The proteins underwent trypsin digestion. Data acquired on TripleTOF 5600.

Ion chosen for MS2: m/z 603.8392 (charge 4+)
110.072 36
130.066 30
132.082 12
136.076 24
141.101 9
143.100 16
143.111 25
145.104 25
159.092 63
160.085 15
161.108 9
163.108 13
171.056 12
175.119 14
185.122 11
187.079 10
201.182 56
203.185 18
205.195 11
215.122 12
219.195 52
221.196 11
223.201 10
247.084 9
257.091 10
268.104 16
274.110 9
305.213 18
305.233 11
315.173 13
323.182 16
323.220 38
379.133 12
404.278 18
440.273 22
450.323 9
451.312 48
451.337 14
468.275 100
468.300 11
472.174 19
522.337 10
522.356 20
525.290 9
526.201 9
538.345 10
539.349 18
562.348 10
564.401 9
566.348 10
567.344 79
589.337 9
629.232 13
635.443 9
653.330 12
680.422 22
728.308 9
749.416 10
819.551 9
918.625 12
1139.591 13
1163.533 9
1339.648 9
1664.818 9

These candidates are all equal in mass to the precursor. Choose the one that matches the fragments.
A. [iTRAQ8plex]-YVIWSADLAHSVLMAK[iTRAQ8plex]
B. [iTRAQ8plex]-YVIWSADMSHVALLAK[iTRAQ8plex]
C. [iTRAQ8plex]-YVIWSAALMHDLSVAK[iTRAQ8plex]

The answer is B.

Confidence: confident, 99%
Peak assignments: Imm-H at 110.072; Imm-Y at 136.076; Imm-W at 159.092; a1 at 440.273; y1 at 451.312; b1 at 468.275; y2 at 522.356; a2 at 539.349; b2 at 567.344; y3 at 635.443; b3 at 680.422; y5 at 819.551; y6 at 918.625; b7 at 1139.591; b9-H2O at 1339.648; b12 at 1664.818